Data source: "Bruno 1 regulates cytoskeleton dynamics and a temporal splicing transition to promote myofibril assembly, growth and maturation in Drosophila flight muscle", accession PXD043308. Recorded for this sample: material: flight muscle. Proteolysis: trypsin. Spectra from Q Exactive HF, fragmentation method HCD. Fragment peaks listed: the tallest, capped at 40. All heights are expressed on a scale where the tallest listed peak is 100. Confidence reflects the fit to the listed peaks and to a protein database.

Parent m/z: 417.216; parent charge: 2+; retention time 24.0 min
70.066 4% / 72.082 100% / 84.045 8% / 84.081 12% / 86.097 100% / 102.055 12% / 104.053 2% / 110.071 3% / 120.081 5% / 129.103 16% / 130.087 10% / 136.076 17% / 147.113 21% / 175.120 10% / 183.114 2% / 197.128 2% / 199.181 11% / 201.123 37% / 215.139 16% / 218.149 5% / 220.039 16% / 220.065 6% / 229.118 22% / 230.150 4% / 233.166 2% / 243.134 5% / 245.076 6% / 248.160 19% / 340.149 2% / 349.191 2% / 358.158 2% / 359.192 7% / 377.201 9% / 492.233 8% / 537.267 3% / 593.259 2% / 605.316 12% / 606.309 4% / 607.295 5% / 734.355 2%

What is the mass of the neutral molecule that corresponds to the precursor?
832.417 Da, calculated as (m/z − 1.00728) × 2.

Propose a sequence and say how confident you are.
1. VEIDETK | very strong, 99%

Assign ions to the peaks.
y1 = 147.113, y2 = 248.160, y3 = 377.201, y4 = 492.233, y5 = 605.316, y6 = 734.355, b2 = 229.118, y1-H2O = 129.103, y1-NH3 = 130.087, y2-H2O = 230.150, y3-H2O = 359.192, a2 = 201.123, int. EI-CO = 215.139, int. EI = 243.134, int. DE = 245.076, int. EID-H2O = 340.149, int. EID = 358.158, Imm-V = 72.082, Imm-E-H2O = 84.045, Imm-K-NH3 = 84.081, Imm-L/I = 86.097, Imm-E = 102.055